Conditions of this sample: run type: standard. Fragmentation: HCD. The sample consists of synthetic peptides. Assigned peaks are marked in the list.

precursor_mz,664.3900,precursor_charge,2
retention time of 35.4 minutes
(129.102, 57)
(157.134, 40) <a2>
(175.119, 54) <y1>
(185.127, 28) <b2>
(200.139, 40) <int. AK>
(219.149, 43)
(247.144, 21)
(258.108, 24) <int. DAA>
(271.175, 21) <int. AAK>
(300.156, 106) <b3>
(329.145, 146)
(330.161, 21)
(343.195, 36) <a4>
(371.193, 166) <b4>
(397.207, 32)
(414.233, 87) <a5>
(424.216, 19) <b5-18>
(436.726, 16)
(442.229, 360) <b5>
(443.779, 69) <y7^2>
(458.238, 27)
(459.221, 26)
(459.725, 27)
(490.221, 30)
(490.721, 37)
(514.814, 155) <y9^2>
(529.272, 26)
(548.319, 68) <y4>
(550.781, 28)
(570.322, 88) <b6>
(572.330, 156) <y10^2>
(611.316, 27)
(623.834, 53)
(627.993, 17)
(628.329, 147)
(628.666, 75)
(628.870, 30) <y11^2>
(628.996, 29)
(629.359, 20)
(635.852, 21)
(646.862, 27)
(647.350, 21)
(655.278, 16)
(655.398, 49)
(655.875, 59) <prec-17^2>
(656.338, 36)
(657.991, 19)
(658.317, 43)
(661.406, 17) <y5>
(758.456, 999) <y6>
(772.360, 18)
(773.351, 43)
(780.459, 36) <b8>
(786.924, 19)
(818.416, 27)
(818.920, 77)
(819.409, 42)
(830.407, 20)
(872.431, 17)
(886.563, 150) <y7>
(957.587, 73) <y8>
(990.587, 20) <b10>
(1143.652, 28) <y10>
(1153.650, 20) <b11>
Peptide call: ALDAAKPLPIYR
Estimated confidence: confident, 99%
Modified residues: none
Intensity explained: 68%
Measured neutral mass: 1326.765 Da
Stretches of unproven order: P9-I10